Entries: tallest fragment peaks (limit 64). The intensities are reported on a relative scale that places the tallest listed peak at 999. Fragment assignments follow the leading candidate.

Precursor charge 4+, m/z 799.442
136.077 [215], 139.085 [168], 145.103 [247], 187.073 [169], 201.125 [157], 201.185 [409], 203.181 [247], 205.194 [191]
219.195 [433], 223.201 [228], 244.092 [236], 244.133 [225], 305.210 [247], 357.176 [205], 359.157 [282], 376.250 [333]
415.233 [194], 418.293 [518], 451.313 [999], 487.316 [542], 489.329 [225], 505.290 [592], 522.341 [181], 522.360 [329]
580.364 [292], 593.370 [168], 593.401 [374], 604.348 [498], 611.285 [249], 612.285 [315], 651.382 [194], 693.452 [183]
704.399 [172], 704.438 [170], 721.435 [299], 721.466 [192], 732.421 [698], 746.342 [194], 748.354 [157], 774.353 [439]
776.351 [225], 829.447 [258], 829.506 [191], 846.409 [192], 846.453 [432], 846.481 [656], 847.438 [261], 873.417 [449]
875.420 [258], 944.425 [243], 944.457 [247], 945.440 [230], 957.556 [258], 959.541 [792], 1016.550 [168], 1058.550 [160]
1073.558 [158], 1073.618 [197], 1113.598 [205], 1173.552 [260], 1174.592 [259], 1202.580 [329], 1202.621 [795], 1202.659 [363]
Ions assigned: y1 (451.31), y2 (522.36), y3 (593.40), y4 (721.44), b1 (376.25), b2 (505.29), b3 (604.35), b4 (732.42), b5 (846.45), b6 (959.54), b7 (1016.55), b9 (1202.62), y4-17 (704.44), b5-17 (829.45), int. GGE (244.09), int. EVQ (357.18), int. SGVD (359.16), whole tag (305.21)
Peptide: (itraq8)-AEVQNLGGELVVSGVDSAMSLIQAAK(itraq8)
Reliability: high, 90%
Mods: an iTRAQ 8-plex tag on the N-terminus and an iTRAQ 8-plex tag on K26
Molecular formula: C124[13C]14H236N36[15N]2O45S
Theoretical neutral mass: 3193.7478 Da
Explained intensity: 39%
Bond coverage: 12 of 25
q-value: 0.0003
Organism: Felis catus
Order not shown by the fragments: G8-E9, L10-I22

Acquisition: Biological source: Felis catus. The sample: time: 7 days post-infection. Proteins were subjected to digestion with trypsin. Acquisition instrument: TripleTOF 5600.